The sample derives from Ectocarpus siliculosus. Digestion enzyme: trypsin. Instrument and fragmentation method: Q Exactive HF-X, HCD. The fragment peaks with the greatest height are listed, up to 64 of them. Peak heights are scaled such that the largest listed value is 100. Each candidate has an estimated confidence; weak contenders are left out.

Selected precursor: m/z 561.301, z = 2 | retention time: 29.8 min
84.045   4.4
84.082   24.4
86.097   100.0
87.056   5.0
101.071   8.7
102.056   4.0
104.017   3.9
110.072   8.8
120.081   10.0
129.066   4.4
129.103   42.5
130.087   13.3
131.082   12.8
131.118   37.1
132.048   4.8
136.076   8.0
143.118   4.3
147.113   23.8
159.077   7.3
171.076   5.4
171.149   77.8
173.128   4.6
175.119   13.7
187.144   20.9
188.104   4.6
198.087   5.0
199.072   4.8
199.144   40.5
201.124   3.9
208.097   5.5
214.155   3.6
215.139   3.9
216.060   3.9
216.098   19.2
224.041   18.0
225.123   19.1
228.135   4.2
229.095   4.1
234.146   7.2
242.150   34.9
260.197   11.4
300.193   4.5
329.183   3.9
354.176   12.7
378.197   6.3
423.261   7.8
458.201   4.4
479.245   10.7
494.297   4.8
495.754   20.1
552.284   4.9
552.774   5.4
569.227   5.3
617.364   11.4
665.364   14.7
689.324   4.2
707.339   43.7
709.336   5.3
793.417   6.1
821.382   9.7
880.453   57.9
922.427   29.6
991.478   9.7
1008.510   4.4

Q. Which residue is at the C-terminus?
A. It is lysine (K).

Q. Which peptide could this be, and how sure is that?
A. IQSQGNAYLK
Match confidence: very strong, 99%
Could also be: none in contention

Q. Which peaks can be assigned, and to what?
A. {"immonium Q-NH3": 84.045, "immonium K-NH3": 84.082, "immonium L/I": 86.097, "immonium N": 87.056, "immonium Q": 101.071, "y1-H2O+": 129.103, "y1-NH3+": 130.087, "immonium Y": 136.076, "y1+": 147.113, "a2+": 214.155, "b2-NH3+": 225.123, "b2+": 242.150, "y2+": 260.197, "b3+": 329.183, "y3+": 423.261, "y4+": 494.297, "y9-H2O++": 495.754, "y6+": 665.364, "y7+": 793.417, "y8+": 880.453, "y9-NH3+": 991.478, "y9+": 1008.510}
Apparently also in the isolation window: VVTNPMTGSSK (2+), giving b2+ 199.144, y2+ 234.146, b3+ 300.193, y4+ 378.197, y5+ 479.245, y7+ 707.339, y8+ 821.382, y9+ 922.427